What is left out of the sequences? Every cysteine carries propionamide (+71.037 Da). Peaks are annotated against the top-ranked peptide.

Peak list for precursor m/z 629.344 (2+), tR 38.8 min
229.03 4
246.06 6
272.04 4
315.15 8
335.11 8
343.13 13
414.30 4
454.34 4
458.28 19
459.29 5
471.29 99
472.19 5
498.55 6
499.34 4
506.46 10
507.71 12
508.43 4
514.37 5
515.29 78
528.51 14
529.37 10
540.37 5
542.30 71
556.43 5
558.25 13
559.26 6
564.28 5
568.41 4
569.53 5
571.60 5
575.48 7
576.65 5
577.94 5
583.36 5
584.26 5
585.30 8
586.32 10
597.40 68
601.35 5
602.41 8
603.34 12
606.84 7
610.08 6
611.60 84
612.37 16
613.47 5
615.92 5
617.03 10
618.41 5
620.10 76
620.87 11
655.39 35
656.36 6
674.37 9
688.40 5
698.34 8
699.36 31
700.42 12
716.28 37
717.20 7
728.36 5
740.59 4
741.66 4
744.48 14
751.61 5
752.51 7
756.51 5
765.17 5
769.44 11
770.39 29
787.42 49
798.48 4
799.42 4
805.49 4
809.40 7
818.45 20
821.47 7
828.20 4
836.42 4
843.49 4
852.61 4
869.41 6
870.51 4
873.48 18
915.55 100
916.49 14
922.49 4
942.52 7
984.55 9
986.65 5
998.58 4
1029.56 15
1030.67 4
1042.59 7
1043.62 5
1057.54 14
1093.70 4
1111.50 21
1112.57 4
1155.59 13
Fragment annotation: b_2 (229.03) | a_3 (315.15) | b_3 (343.13) | y_4-NH3 (454.34) | y_8++ (458.28) | y_4 (471.29) | y_4 isotope (472.19) | y_9++ (515.29) | y_5 (542.30) | b_5-H2O (585.30) | b_5-NH3 (586.32) | b_5 (603.34) | prec-H2O++ (620.10) | y_6 (655.39) | y_6 isotope (656.36) | b_6-H2O (698.34) | b_6-NH3 (699.36) | b_6-NH3 isotope (700.42) | b_6 (716.28) | b_6 isotope (717.20) | b_7-H2O (769.44) | b_7-NH3 (770.39) | b_7 (787.42) | y_7 (818.45) | y_8 (915.55) | y_8 isotope (916.49) | y_9 (1029.56) | y_9 isotope (1030.67) | b_10 (1111.50) | b_10 isotope (1112.57)
Matches:
1) LDNPYLAPQVK [very high]
Elemental formula: C58H92N14O17 | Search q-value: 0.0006 | Measured neutral mass: 1256.673 Da

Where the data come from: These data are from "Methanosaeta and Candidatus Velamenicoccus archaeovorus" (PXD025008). Recorded for this sample: run type: fraction series; organism: Methanosaeta and Candidatus Velamenicoccus archaeovorus (enrichment culture); material: cells; medium: methanogenic medium with limonene as carbon source; extract: 10 000 S pellet (10kS cells); fraction: gel slice 04. The proteins had been digested by trypsin. Instrument used: LTQ Orbitrap Velos. Fragmentation used: CID. Fragment m/z values are accurate only to about 0.5.